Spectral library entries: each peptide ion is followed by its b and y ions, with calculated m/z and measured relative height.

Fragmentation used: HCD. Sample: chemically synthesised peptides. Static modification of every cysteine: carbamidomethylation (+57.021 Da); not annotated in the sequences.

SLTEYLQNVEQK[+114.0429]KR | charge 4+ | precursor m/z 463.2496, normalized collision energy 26
175.119 14 y1
201.123 21 b2
302.171 5 b3
381.879 5 y8^3+
401.730 13 y5^2+
419.574 4 y9^3+
431.214 16 b4
451.264 25 y6^2+
473.928 4 y10^3+
508.286 100 y7^2+
550.625 10 y12^3+
559.293 9 b13^3+
572.315 80 y8^2+
594.277 25 b5
628.857 24 y9^2+
673.410 4 y4
707.361 6 b6
710.389 75 y10^2+
774.910 8 y11^2+
802.453 11 y5
901.521 3 y6

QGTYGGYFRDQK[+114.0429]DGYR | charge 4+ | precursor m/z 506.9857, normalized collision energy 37
175.119 30 y1
186.087 8 b2
338.182 10 y2
395.204 100 y3
487.901 4 y10^3+
510.231 73 y4
564.241 18 b6
576.281 17 y8^2+
649.815 50 y9^2+
731.347 46 y10^2+
752.369 12 y5
759.858 35 y11^2+
788.369 53 y12^2+
880.427 7 y6
995.454 6 y7

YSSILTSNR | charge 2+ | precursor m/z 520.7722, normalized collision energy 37
175.119 12 y1
251.103 9 b2
289.162 2 y2
338.135 5 b3
376.194 10 y3
477.242 40 y4
590.326 100 y5
703.410 13 y6
790.442 34 y7
877.474 23 y8

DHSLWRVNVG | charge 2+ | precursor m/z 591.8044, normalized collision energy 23
175.108 3 y2
253.093 100 b2
289.151 4 y3
340.125 22 b3
398.198 2 b6^2+
447.733 3 b7^2+
453.209 11 b4
504.754 44 b8^2+
534.291 24 y9^2+
544.320 14 y5
554.288 92 b9^2+
639.289 5 b5
730.399 36 y6
843.484 27 y7
894.458 6 b7
930.516 75 y8
1008.501 4 b8

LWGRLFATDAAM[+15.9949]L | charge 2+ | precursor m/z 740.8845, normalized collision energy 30
132.102 5 y1
279.137 100 y2
300.171 13 b2
350.174 22 y3
421.212 4 y4
473.269 2 b8^2+
513.293 10 b4
530.782 48 b9^2+
566.301 52 b10^2+
601.819 17 b11^2+
626.377 6 b5
637.286 4 y6
675.337 5 b12^2+
773.446 26 b6
844.483 24 b7
945.531 16 b8
1060.557 63 b9
1131.595 41 b10
1181.598 12 y11
1202.632 90 b11
1349.667 5 b12

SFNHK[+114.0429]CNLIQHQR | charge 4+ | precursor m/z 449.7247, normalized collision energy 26
175.119 3 y1
220.622 5 y3^2+
235.108 12 b2
284.651 2 y4^2+
303.178 8 y2
341.193 6 y5^2+
364.677 2 b5^2+
397.735 5 y6^2+
437.563 6 y9^3+
440.236 23 y3
444.693 2 b6^2+
454.757 10 y7^2+
483.249 19 y10^3+
486.210 2 b4
501.714 3 b7^2+
521.264 100 y11^3+
534.772 10 y8^2+
558.256 11 b8^2+
568.295 36 y4
570.286 24 y12^3+
614.798 3 b9^2+
655.841 7 y9^2+
681.379 10 y5
724.370 3 y10^2+
794.463 1 y6

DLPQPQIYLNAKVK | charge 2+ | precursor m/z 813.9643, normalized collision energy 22
229.118 2 b2
246.181 1 y2
326.171 1 b3
454.230 5 b4
587.353 9 y10^2+
699.909 100 y12^2+
756.451 8 y13^2+
792.425 2 b7
835.504 4 y7
948.588 1 y8
1173.699 23 y10
1301.758 1 y11
1398.810 2 y12

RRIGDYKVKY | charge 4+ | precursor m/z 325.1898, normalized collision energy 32
157.108 4 b2^2+
182.081 5 y1
242.161 5 b4^2+
299.675 100 b5^2+
310.176 13 y2
330.194 1 b8^3+
350.705 3 y5^2+
381.206 3 b6^2+
409.245 5 y3
445.254 10 b7^2+
483.315 2 b4
537.340 6 y4

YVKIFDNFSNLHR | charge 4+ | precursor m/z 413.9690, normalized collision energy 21
156.593 2 y2^2+
175.119 9 y1
213.135 3 y3^2+
258.473 2 y6^3+
263.139 13 b2
270.156 4 y4^2+
296.488 2 y7^3+
312.178 14 y2
313.672 25 y5^2+
326.197 2 b5^2+
383.710 8 b6^2+
383.853 3 y9^3+
387.206 33 y6^2+
391.234 3 b3
425.262 12 y3
440.732 3 b7^2+
444.228 27 y7^2+
464.246 100 y11^3+
497.269 77 y12^3+
501.741 26 y8^2+
514.266 2 b8^2+
539.305 18 y4
575.275 23 y9^2+
614.803 1 b10^2+
626.337 21 y5
631.817 36 y10^2+
651.386 3 b5
695.865 4 y11^2+
766.413 5 b6
773.405 3 y6
880.456 3 b7
1002.475 2 y8

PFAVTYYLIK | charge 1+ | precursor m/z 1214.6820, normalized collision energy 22
245.128 3 b2
316.166 7 b3
415.234 19 b4
516.282 8 b5
536.344 20 y4
679.345 19 b6
699.408 15 y5
800.455 23 y6
842.408 60 b7
899.524 5 y7
955.492 100 b8
970.561 6 y8
1068.576 88 b9

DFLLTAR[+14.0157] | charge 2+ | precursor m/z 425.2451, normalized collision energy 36
189.135 48 y1
260.172 9 y2
263.103 56 b2
361.219 62 y3
376.187 3 b3
474.303 100 y4
587.388 74 y5

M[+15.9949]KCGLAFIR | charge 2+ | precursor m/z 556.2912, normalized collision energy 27
175.119 14 y1
276.138 35 b2
288.203 6 y2
418.726 3 y7^2+
435.271 10 y3
436.168 18 b3
482.773 11 y8^2+
493.190 2 b4
506.309 22 y4
606.274 5 b5
619.393 6 y5
676.414 50 y6
677.311 3 b6
824.379 3 b7
836.445 100 y7
937.463 3 b8
964.540 7 y8

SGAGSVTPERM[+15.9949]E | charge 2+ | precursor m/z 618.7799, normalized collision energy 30
145.061 14 b2
148.060 6 y1
216.098 15 b3
273.119 12 b4
360.151 10 b5
389.674 5 y6^2+
451.197 4 y3
459.220 7 b6
560.267 11 b7
580.240 4 y4
677.292 100 y5
778.340 91 y6
877.408 30 y7
964.440 15 y8
1021.462 21 y9